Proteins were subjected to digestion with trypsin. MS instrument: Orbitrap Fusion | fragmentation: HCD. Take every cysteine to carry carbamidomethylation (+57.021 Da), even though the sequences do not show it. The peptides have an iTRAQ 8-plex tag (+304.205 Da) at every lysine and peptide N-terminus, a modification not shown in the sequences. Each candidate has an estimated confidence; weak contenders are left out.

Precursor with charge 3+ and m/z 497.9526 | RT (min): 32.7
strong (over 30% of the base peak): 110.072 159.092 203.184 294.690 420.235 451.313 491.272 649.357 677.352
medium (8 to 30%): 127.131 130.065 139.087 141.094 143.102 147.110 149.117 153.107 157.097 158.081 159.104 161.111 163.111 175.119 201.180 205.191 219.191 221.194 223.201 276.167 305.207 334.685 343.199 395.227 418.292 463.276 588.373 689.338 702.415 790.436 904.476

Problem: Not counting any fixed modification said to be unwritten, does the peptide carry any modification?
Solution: Nope.

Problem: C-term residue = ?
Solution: K = lysine.

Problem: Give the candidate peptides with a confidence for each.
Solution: DAWLNHK (99%)

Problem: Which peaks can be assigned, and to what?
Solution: imm(H) 110.07, imm(W) 159.09, y2(2+) 294.69, y3-NH3(2+) 343.20, b1 420.24, y1 451.31, a2 463.28, b2 491.27, y2 588.37, a3 649.36, b3 677.35, y3 702.42, b4 790.44, b5 904.48